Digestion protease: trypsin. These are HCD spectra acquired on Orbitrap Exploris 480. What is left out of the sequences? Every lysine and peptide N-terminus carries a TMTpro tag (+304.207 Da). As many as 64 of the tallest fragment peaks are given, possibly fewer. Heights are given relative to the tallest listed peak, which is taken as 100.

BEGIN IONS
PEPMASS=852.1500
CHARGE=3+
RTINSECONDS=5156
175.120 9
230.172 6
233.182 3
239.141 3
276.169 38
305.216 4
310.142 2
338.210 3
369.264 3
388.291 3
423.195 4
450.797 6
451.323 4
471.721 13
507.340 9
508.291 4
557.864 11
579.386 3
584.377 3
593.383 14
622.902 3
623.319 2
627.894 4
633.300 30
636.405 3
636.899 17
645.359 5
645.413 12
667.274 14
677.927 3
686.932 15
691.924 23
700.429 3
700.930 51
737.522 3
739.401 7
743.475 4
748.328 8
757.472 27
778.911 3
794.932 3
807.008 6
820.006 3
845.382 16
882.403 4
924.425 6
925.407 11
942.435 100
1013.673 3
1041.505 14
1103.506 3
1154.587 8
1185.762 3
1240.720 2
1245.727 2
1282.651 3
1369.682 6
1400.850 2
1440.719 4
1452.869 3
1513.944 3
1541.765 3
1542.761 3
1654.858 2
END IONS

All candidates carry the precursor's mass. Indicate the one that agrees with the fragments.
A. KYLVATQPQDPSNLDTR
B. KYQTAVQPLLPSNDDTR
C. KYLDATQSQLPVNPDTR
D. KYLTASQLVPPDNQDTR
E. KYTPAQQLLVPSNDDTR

(D)

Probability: 0.99
Labelled peaks:
* 175.120 = y(1)
* 276.169 = y(2)
* 305.216 = whole tag
* 310.142 = int. PPD
* 369.264 = b(1)²⁺
* 423.195 = y(7)²⁺
* 450.797 = b(2)²⁺
* 471.721 = y(8)²⁺
* 507.340 = b(3)²⁺
* 557.864 = b(4)²⁺
* 584.377 = b(5)-H2O²⁺
* 593.383 = b(5)²⁺
* 627.894 = b(6)-H2O²⁺
* 633.300 = y(5)
* 636.899 = b(6)²⁺
* 667.274 = int. PPDNQD
* 691.924 = b(7)-H2O²⁺
* 700.930 = b(7)²⁺
* 737.522 = b(1)
* 748.328 = y(6)
* 757.472 = b(8)²⁺
* 807.008 = b(9)²⁺
* 845.382 = y(7)
* 924.425 = y(8)-H2O
* 925.407 = y(8)-NH3
* 942.435 = y(8)
* 1013.673 = b(3)
* 1041.505 = y(9)
* 1154.587 = y(10)
* 1185.762 = b(5)
* 1282.651 = y(11)
* 1369.682 = y(12)
* 1400.850 = b(7)
* 1440.719 = y(13)
* 1513.944 = b(8)
* 1541.765 = y(14)
* 1542.761 = y(14) 13C
* 1654.858 = y(15)